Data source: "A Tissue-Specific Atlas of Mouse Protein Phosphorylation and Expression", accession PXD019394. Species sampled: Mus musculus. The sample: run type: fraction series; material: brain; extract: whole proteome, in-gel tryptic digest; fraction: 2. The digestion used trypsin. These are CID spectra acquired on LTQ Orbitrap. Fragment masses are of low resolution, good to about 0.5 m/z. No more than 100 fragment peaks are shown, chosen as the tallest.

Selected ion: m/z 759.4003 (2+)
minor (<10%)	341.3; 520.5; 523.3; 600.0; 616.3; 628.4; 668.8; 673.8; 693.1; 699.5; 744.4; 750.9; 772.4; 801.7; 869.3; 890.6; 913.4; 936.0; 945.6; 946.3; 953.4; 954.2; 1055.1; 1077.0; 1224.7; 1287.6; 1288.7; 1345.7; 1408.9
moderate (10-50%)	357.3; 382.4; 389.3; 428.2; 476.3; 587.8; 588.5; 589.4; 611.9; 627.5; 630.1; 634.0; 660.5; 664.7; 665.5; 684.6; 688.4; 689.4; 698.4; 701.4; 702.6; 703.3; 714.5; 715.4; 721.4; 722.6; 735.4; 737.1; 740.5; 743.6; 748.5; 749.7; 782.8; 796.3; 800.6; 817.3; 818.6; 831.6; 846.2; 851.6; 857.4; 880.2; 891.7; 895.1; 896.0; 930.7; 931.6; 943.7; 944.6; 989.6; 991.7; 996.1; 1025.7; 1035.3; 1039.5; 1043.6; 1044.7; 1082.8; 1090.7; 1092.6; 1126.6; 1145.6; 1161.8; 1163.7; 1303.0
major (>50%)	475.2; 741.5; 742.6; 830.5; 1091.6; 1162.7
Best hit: N[Deamidated]AGLAFIELINEGR [probable]
Formula: C67H108N18O22; Theoretical neutral mass: 1516.7886 Da; Intensity explained: 23%; Source protein: Neurobeachin (Nbea, Q9EPN1); Residues: 1945-1958
Identified fragments:
ion	m/z
y(4)	475.2
y(5)	588.5
y(6)	701.4
y(7)	830.5
y(8)	943.7
y(9)	1090.7
y(10)	1161.8
b(4)	357.3
b(5)	428.2
b(7)	688.4
b(8)	817.3
b(9)	930.7
b(10)	1043.6
b(9)-NH3	913.4
y(4) isotope	476.3
y(7) isotope	831.6